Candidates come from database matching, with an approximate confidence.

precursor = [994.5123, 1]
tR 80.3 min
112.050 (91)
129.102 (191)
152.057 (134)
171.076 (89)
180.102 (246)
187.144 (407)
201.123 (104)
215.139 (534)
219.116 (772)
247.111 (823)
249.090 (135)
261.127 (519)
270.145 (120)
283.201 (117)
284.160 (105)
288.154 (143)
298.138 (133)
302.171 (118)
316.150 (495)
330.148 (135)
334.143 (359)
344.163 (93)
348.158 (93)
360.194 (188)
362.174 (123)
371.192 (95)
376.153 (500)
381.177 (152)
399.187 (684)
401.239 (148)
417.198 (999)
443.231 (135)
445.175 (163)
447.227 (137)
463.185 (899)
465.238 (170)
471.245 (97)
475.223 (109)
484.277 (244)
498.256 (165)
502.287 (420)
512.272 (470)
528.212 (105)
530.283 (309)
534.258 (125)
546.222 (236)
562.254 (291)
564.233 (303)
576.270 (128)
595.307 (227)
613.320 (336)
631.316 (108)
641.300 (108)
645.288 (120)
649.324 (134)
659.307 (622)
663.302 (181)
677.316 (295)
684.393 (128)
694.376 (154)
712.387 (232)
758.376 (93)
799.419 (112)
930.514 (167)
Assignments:
465.238  y4+
215.139  b2+
302.171  b3+
417.198  b4+
530.283  b5+
677.316  b6+
201.123  y2-H2O+
401.239  y4-CH4SO+
447.227  y4-H2O+
399.187  b4-H2O+
512.272  b5-H2O+
613.320  b6-CH4SO+
659.307  b6-H2O+
712.387  b7-CH4SO+
758.376  b7-H2O+
799.419  b8-CH4SO+
187.144  a2+
502.287  a5+
649.324  a6+
930.514  parent-CH4SO+
298.138  int(LSD-H2O)
316.150  int(LSD)
334.143  int(M(ox)VS)
360.194  int(IM(ox)V)
376.153  int(DIM(ox))
463.185  int(SDIM(ox))
475.223  int(DIM(ox)V)
Best hit: TLSDIM(ox)VSL
Estimated confidence: 99%
Chemical formula: C42H75N9O16S
Error: -0.2 ppm
Intensity explained: 56%
Bonds covered: 5 of 8
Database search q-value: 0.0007
Protein match: Testis-expressed protein 10 (TEX10, Q9NXF1)

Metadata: Source organism: Homo sapiens. Experimental condition: extract: HLA-I bound peptides (immunoprecipitation). No enzymatic digestion preceded the measurement of these peptides. Tandem mass spectra were obtained on Orbitrap Fusion Lumos by means of HCD fragmentation.